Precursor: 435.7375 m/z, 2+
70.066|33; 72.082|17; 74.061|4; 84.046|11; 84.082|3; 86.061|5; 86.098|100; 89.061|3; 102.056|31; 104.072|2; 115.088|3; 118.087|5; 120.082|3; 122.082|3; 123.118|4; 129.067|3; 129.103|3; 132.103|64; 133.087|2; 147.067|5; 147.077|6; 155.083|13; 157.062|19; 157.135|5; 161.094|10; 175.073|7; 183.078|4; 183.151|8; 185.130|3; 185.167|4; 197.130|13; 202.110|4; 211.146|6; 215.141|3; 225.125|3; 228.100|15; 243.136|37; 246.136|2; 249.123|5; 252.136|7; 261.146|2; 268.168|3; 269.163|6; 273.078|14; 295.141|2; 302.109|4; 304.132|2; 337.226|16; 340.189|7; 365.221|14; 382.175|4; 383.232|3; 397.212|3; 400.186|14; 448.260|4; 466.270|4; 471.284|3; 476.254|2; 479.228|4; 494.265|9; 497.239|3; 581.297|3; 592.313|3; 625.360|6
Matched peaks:
y1 +L	132.103
y2 +E	261.146
y4 +PL	471.284
y6 +PG	625.360
b2 +SS	175.073
b5 +APG	400.186
b6 +P	497.239
y2-H2O	243.136
b2-H2O	157.062
b3-H2O	228.100
b5-H2O	382.175
b6-H2O	479.228
b7-H2O	592.313
a2	147.077
internal PG	155.083
internal PL-CO	183.151
internal PL	211.146
internal PGP	252.136
internal GPL	268.168
internal PLE	340.189
internal PGPL	365.221
internal GPLE	397.212
internal PGPLE	494.265
Imm-P	70.066
Imm-E-H2O	84.046
Imm-L/I	86.098
Imm-E	102.056
Shortlist:
#1 SSAPGPLEL	very high
Modified residues: none
Elemental formula: C38H63N9O14
Theoretical neutral mass: 869.4494 Da
Explained intensity: 70%
From protein: Rho GDP-dissociation inhibitor 1 (ARHGDIA, P52565)
Residues: 80-88
Order taken from the database: P4-G5

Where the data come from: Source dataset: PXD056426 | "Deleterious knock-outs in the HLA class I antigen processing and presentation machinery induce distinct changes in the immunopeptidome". The sample was sourced from Homo sapiens. Sample details: strain: HAP1; material: cultured cells; extract: HLA class I immunopeptides (W6/32 immunoprecipitation). Was there a digestion step? No, the peptides were measured without protease treatment. Fragment spectra were generated by HCD and measured on Q Exactive HF.